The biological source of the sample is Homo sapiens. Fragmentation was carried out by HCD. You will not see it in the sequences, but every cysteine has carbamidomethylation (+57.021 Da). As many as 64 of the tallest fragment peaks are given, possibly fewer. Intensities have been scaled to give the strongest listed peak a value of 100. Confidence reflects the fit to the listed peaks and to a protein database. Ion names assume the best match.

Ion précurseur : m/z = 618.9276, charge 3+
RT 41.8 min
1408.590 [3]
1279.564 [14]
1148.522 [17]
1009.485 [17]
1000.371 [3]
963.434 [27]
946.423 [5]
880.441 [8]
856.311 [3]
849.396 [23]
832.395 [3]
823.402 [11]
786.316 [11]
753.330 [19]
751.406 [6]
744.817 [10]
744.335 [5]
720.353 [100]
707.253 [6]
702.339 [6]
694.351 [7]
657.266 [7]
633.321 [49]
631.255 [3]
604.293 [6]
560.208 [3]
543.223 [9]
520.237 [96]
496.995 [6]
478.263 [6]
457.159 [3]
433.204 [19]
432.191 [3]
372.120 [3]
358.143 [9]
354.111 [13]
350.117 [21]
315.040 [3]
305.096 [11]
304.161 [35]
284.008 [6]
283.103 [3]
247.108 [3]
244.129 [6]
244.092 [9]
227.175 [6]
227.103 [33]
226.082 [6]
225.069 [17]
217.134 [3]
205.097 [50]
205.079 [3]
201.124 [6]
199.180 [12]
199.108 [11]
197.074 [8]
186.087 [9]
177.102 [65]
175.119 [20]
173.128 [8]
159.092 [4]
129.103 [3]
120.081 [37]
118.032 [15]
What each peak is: y1 +R = 175.119; y2 +E = 304.161; y3 +E = 433.204; y4 +S = 520.237; y5 +L = 633.321; y6 +S = 720.353; y7 +E = 849.396; y8 +N = 963.434; y10 +GQ = 1148.522; y11 +M = 1279.564; y12 +E = 1408.590; y13^2+ +P = 753.330; b2 +(ac)-FC = 350.117; b5 +PEM = 707.253; y6-18 = 702.339; y13-17^2+ = 744.817; internal SL-28 = 173.128; internal GQ = 186.087; internal PE-28 = 199.108; internal SL = 201.124; internal NE-18 = 226.082; internal PE = 227.103; internal NE = 244.092; internal PEM = 358.143; internal PEMGQ = 543.223; internal PEMGQN = 657.266; F immonium = 120.081
Rank 1: (ac)-FCPEMGQNESLSEER (firm)
Calculated mass: 1853.7560 Da; Precursor error: +2.7 ppm; Explained intensity: 64%; Source protein: Putative uncharacterized protein LINC02908 (LINC02908, Q6ZV77); Protein positions: 153-167; Species: Homo sapiens; Precursor neutral mass: 1853.761 Da